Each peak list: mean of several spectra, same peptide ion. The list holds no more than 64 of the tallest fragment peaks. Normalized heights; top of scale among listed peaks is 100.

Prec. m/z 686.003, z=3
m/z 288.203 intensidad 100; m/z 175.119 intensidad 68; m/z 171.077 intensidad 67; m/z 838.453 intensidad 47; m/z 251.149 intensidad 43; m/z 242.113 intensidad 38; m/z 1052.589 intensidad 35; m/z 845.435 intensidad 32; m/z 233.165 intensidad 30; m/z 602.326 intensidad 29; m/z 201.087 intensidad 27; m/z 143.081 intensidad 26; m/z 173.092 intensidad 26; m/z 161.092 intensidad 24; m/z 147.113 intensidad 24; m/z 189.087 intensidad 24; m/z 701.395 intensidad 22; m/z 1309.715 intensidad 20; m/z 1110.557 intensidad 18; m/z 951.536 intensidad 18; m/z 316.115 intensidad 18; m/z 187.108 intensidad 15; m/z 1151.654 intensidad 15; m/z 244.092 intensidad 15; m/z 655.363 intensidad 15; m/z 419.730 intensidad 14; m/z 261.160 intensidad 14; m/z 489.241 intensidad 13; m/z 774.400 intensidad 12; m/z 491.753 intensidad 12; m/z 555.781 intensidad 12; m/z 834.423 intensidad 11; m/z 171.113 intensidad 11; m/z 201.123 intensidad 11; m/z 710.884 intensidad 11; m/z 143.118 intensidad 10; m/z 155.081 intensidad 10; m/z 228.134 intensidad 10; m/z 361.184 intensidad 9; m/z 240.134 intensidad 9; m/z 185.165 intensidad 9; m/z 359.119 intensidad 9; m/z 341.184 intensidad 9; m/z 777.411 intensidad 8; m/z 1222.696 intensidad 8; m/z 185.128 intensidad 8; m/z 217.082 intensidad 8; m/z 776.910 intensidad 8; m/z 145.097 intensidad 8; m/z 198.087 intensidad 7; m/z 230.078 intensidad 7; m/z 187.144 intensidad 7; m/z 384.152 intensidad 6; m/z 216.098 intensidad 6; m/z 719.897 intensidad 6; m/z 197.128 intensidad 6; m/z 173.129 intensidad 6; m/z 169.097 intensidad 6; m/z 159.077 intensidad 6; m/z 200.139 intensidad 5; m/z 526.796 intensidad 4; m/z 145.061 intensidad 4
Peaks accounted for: 175.119 -> y1 +R, 361.184 -> y3 +GE, 489.241 -> y4 +Q, 602.326 -> y5 +L, 701.395 -> y6 +V, 838.453 -> y7 +H, 419.730 -> y7²⁺, 951.536 -> y8 +I, 1052.589 -> y9 +T, 526.796 -> y9²⁺, 1151.654 -> y10 +V, 1222.696 -> y11 +A, 1309.715 -> y12 +S, 655.363 -> y12²⁺, 776.910 -> y14²⁺ +N(+0.98)Q, 834.423 -> y15²⁺ +D, 189.087 -> b2 +ST, 710.884 -> y13-NH3²⁺, 171.077 -> b2-H2O, 242.113 -> b3-H2O, 161.092 -> a2, 143.118 -> int(AV-CO), 145.097 -> int(TA-CO), 155.081 -> int(TA-H2O), 159.077 -> int(SA), 171.113 -> int(AV), 173.092 -> int(TA), 173.129 -> int(VT-CO), 198.087 -> int(QS-H2O), 201.087 -> int(AE), 201.123 -> int(VT), 216.098 -> int(QS), 244.092 -> int(N(+0.98)Q), 251.149 -> int(IH), 316.115 -> int(AED), 359.119 -> int(DN(+0.98)Q), 777.411 -> y14²⁺ iso1
Rank 1: STAEDN(+0.98)QSAVTIHVLQGER
Probability correct: 98%
Other contenders: none
PTMs: deamidation on N6
Elemental formula: C84H138N26O34
Explained intensity: 65%
Backbone bonds with an ion: 14 of 18
Protein: Chaperone protein DnaK (dnaK, P0A6Y8)
Protein positions: 427-445
Order not fixed by the main ion series: S1-T2, A3-E4, N6-Q7, G17-E18

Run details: Biological source: Escherichia coli. Precursor fragmentation: HCD.